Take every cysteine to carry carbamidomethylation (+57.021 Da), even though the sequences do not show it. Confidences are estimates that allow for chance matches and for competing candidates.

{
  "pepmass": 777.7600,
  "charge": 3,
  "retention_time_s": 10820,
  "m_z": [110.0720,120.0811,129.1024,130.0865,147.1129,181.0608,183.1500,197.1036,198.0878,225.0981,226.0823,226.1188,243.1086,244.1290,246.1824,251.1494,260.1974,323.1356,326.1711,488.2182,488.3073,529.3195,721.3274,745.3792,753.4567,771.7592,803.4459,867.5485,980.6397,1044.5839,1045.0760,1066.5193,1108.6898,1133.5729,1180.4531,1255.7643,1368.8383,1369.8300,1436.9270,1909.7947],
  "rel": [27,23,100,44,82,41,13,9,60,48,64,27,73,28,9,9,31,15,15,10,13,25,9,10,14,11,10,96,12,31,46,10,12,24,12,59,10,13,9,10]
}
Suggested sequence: QNPLDEQHIFQLPVRPTAVK as its M+1 isotope - 0.90
Molecular formula: C105H168N30O30 | Backbone bonds with an ion: 9 of 19 | Source protein: Protein zwilch homolog (ZWILCH, Q9H900) | Precursor neutral mass: 2330.258 Da (M+1 peak)
Annotated peaks: 129.10 (y1-H2O), 867.55 (y8), 147.11 (y1), 243.11 (b2), 226.08 (b2-NH3), 1255.76 (y11), 225.10 (b2-H2O), 130.09 (y1-NH3), 1044.58 (y18++), 110.07 (immonium H), 120.08 (immonium F), 323.14 (b3-NH3), 326.17 (internal PLD), 753.46 (y13++), 1369.83 (y12 isotope), 1108.69 (y10), 980.64 (y9), 771.76 (p-NH3+++), 1368.84 (y12), 251.15 (internal HI), 246.18 (y2)

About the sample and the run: Source species: Homo sapiens. The sample: strain: HEK293T; material: cells; method: Q Exactive, data-dependent MS/MS. The proteins underwent trypsin digestion. The spectra were recorded with HCD fragmentation.